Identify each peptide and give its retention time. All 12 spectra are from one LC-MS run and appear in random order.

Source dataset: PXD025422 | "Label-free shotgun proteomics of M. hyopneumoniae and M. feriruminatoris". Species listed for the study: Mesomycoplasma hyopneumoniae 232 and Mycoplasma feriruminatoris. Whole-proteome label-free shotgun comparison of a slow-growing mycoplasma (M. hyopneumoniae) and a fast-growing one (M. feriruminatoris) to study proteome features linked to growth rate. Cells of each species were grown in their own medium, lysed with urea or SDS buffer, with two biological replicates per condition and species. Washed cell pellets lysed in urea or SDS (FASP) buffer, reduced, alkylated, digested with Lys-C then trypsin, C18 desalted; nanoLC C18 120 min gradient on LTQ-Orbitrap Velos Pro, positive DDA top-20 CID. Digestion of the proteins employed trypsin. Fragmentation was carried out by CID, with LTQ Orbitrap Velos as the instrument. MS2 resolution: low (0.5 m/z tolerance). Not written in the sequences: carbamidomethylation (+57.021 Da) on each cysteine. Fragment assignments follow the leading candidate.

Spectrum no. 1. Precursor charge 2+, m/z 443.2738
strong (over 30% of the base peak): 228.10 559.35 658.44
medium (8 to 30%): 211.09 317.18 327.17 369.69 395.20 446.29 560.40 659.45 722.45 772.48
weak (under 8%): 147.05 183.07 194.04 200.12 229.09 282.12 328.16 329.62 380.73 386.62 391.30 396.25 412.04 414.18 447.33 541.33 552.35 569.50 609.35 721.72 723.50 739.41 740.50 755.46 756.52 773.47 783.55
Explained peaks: 147.05 [y1], 317.18 [y3], 446.29 [y4], 559.35 [y5], 658.44 [y6], 772.48 [y7], 228.10 [b2], 327.17 [b3], 739.41 [b7], 755.46 [y7-NH3], 211.09 [b2-NH3], 552.35 [b5-NH3], 609.35 [b6-NH3], 722.45 [b7-NH3], 200.12 [a2], 447.33 [y4 isotope], 560.40 [y5 isotope], 659.45 [y6 isotope], 723.50 [b7-NH3 isotope], 740.50 [b7 isotope], 756.52 [y7-NH3 isotope], 773.47 [y7 isotope]
Candidate: LNVLEGIK [almost certain]
RT: 66.3 min

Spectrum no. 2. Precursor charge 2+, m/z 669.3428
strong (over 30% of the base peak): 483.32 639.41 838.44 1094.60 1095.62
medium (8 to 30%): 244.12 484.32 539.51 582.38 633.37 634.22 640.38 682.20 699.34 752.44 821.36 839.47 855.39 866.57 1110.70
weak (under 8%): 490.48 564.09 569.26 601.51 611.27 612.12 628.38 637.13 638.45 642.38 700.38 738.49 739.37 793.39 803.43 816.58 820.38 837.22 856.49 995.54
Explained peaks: 483.32 [y4], 582.38 [y5], 639.41 [y6], 752.44 [y7], 866.57 [y8], 995.54 [y9], 1110.70 [y10], 699.34 [b6], 855.39 [b8], 569.26 [b5-NH3], 738.49 [b7-H2O], 739.37 [b7-NH3], 838.44 [b8-NH3], 484.32 [y4 isotope], 640.38 [y6 isotope], 700.38 [b6 isotope], 839.47 [b8-NH3 isotope], 856.49 [b8 isotope]
Candidate: NLDENIGVPNPR [almost certain]
RT: 56.4 min

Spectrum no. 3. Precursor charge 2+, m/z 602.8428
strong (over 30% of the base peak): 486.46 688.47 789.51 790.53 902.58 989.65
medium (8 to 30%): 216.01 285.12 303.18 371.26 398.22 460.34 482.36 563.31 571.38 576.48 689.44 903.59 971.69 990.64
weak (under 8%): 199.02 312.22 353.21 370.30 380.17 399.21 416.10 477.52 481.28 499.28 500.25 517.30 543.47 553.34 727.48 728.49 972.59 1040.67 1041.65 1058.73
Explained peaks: 460.34 [y4], 688.47 [y6], 789.51 [y7], 902.58 [y8], 989.65 [y9], 216.01 [b2], 303.18 [b3], 416.10 [b4], 517.30 [b5], 1058.73 [b10], 571.38 [y5-H2O], 971.69 [y9-H2O], 486.46 [y9-H2O(2+)], 543.47 [y10-H2O(2+)], 199.02 [b2-NH3], 285.12 [b3-H2O], 398.22 [b4-H2O], 499.28 [b5-H2O], 727.48 [b7-H2O], 1040.67 [b10-H2O], 1041.65 [b10-NH3], 689.44 [y6 isotope], 790.53 [y7 isotope], 903.59 [y8 isotope], 990.64 [y9 isotope]
Candidate: TNSLTVESLIK [almost certain]
RT: 73.9 min

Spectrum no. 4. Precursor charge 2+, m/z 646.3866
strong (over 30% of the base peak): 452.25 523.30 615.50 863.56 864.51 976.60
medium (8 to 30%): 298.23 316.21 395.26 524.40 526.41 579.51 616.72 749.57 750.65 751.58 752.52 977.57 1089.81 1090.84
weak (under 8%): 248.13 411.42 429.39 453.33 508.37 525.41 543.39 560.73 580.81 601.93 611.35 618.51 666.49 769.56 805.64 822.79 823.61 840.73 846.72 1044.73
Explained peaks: 248.13 [y2], 395.26 [y3], 452.25 [y4], 523.30 [y5], 749.57 [y7], 863.56 [y8], 976.60 [y9], 1089.81 [y10], 316.21 [b3], 429.39 [b4], 543.39 [b5], 769.56 [b7], 840.73 [b8], 1044.73 [b10], 618.51 [y6-H2O], 298.23 [b3-H2O], 411.42 [b4-H2O], 526.41 [b5-NH3], 453.33 [y4 isotope], 524.40 [y5 isotope], 750.65 [y7 isotope], 864.51 [y8 isotope], 977.57 [y9 isotope], 1090.84 [y10 isotope]
Candidate: TTLINLIAGFTK [almost certain]
RT: 112.3 min

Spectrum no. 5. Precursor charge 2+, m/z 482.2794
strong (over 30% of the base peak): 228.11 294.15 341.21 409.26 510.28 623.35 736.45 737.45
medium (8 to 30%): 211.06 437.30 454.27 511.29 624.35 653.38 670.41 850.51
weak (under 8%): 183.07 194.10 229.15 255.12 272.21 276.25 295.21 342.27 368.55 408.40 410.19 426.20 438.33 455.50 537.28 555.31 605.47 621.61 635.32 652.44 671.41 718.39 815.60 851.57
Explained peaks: 294.15 [y2], 409.26 [y3], 510.28 [y4], 623.35 [y5], 736.45 [y6], 850.51 [y7], 228.11 [b2], 341.21 [b3], 454.27 [b4], 555.31 [b5], 670.41 [b6], 276.25 [y2-H2O], 605.47 [y5-H2O], 718.39 [y6-H2O], 211.06 [b2-NH3], 437.30 [b4-NH3], 537.28 [b5-H2O], 652.44 [b6-H2O], 653.38 [b6-NH3], 410.19 [y3 isotope], 438.33 [b4-NH3 isotope], 511.29 [y4 isotope], 624.35 [y5 isotope], 671.41 [b6 isotope], 737.45 [y6 isotope], 851.57 [y7 isotope]
Candidate: LNLLTDFK [almost certain]
RT: 81.1 min

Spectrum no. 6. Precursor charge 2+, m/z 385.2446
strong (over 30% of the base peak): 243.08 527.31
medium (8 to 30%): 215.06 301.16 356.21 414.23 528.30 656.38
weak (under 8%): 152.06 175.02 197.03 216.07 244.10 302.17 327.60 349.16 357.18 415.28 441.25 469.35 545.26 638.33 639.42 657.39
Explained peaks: 244.10 [y2], 301.16 [y3], 414.23 [y4], 527.31 [y5], 656.38 [y6], 243.08 [b2], 356.21 [b3], 469.35 [b4], 638.33 [y6-H2O], 215.06 [a2], 441.25 [a4], 357.18 [b3 isotope], 415.28 [y4 isotope], 528.30 [y5 isotope], 657.39 [y6 isotope]
Candidate: LELIGPK [almost certain]
RT: 53.6 min

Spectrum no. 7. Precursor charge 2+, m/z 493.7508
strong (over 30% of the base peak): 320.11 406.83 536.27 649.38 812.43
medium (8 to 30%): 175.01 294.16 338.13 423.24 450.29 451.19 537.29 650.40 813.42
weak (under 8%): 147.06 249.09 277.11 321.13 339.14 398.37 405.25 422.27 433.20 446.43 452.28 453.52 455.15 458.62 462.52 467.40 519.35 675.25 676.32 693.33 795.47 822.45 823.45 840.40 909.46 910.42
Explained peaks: 294.16 [y2], 422.27 [y3], 536.27 [y4], 649.38 [y5], 812.43 [y6], 406.83 [y6(2+)], 450.29 [y7(2+)], 175.01 [b2], 338.13 [b3], 451.19 [b4], 693.33 [b6], 840.40 [b7], 277.11 [y2-NH3], 405.25 [y3-NH3], 519.35 [y4-NH3], 795.47 [y6-NH3], 320.11 [b3-H2O], 433.20 [b4-H2O], 675.25 [b6-H2O], 676.32 [b6-NH3], 822.45 [b7-H2O], 823.45 [b7-NH3], 423.24 [a4], 452.28 [b4 isotope], 537.29 [y4 isotope], 650.40 [y5 isotope], 813.42 [y6 isotope]
Candidate: SSYLNQFK [almost certain]
RT: 54.2 min

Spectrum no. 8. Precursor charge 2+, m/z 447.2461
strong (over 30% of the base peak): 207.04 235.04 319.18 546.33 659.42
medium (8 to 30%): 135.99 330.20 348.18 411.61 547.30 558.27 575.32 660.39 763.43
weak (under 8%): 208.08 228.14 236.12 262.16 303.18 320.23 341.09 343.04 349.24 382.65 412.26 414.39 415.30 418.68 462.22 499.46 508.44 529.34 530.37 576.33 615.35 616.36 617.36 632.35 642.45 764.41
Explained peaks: 262.16 [y2], 319.18 [y3], 546.33 [y5], 659.42 [y6], 411.61 [y7(2+)], 235.04 [b2], 348.18 [b3], 462.22 [b4], 575.32 [b5], 632.35 [b6], 414.39 [y4-H2O], 415.30 [y4-NH3], 529.34 [y5-NH3], 642.45 [y6-NH3], 330.20 [b3-H2O], 558.27 [b5-NH3], 615.35 [b6-NH3], 207.04 [a2], 135.99 [imm(Y)], 547.30 [y5 isotope], 576.33 [b5 isotope], 660.39 [y6 isotope]
Candidate: AYINLGSR [almost certain]
RT: 50.8 min

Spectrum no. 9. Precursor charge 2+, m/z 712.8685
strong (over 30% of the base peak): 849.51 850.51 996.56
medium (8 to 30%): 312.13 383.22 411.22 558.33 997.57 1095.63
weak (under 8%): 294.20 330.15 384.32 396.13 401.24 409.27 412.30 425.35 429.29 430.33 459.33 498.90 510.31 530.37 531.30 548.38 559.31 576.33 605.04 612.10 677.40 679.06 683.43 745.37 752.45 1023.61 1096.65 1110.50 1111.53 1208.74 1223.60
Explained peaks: 409.27 [y3], 510.31 [y4], 849.51 [y7], 996.56 [y8], 498.90 [y8(2+)], 1095.63 [y9], 330.15 [b3], 429.29 [b4], 576.33 [b5], 312.13 [b3-H2O], 411.22 [b4-H2O], 558.33 [b5-H2O], 401.24 [a4], 430.33 [b4 isotope], 850.51 [y7 isotope], 997.57 [y8 isotope], 1096.65 [y9 isotope]
Candidate: ESIVFPEITFDK [almost certain]
RT: 92.5 min

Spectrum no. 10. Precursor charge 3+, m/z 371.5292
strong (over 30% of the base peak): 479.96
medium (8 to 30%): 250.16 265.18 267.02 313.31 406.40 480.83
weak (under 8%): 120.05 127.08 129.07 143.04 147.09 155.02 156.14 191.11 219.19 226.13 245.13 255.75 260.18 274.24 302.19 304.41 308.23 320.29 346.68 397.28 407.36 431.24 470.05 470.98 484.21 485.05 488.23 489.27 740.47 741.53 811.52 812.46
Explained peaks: 255.75 [y4(2+)], 313.31 [y5(2+)], 740.47 [y6], 406.40 [y7(2+)], 479.96 [y8(2+)], 320.29 [y8(3+)], 155.02 [b2], 302.19 [b3], 488.23 [b5], 397.28 [y7-H2O(2+)], 265.18 [y7-H2O(3+)], 470.98 [y8-H2O(2+)], 127.08 [a2], 120.05 [imm(F)], 741.53 [y6 isotope]
Candidate: GPFADDHLLK [almost certain]
RT: 55.9 min

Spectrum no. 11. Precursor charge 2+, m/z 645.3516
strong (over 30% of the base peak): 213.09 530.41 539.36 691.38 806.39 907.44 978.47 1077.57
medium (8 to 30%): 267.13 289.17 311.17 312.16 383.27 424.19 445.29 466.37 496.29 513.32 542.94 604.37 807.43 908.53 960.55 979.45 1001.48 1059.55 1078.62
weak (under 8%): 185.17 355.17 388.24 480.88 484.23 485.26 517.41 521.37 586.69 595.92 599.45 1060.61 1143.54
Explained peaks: 289.17 [y3], 388.24 [y4], 517.41 [y5], 604.37 [y6], 691.38 [y7], 806.39 [y8], 907.44 [y9], 978.47 [y10], 1077.57 [y11], 539.36 [y11(2+)], 595.92 [y12(2+)], 213.09 [b2], 312.16 [b3], 383.27 [b4], 484.23 [b5], 599.45 [b6], 1001.48 [b10], 1143.54 [b12], 445.29 [y9-H2O(2+)], 960.55 [y10-H2O], 480.88 [y10-H2O(2+)], 1059.55 [y11-H2O], 530.41 [y11-H2O(2+)], 466.37 [b5-H2O], 185.17 [a2], 355.17 [a4], 807.43 [y8 isotope], 908.53 [y9 isotope], 979.45 [y10 isotope], 1078.62 [y11 isotope]
Candidate: VLVATDSSEVAAK [almost certain]
RT: 41.4 min

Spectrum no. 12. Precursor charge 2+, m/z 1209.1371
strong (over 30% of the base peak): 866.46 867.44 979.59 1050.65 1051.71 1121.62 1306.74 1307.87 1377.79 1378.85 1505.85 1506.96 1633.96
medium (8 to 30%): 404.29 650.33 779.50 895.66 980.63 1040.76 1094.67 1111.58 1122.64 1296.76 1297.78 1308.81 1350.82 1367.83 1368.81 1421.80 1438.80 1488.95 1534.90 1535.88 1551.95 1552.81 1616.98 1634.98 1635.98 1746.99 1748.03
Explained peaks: 404.29 [y4], 650.33 [y6], 779.50 [y7], 866.46 [y8], 979.59 [y9], 1050.65 [y10], 1121.62 [y11], 1306.74 [y13], 1377.79 [y14], 1505.85 [y15], 1633.96 [y16], 1746.99 [y17], 1040.76 [b9], 1111.58 [b10], 1296.76 [b12], 1367.83 [b13], 1438.80 [b14], 1551.95 [b15], 1094.67 [b10-NH3], 1421.80 [b14-NH3], 1534.90 [b15-NH3], 867.44 [y8 isotope], 980.63 [y9 isotope], 1051.71 [y10 isotope], 1122.64 [y11 isotope], 1307.87 [y13 isotope], 1378.85 [y14 isotope], 1506.96 [y15 isotope], 1535.88 [b15-NH3 isotope], 1552.81 [b15 isotope], 1634.98 [y16 isotope], 1748.03 [y17 isotope]
Candidate: INVNTELQQANAAAISEFVLSGK [almost certain]
RT: 105.8 min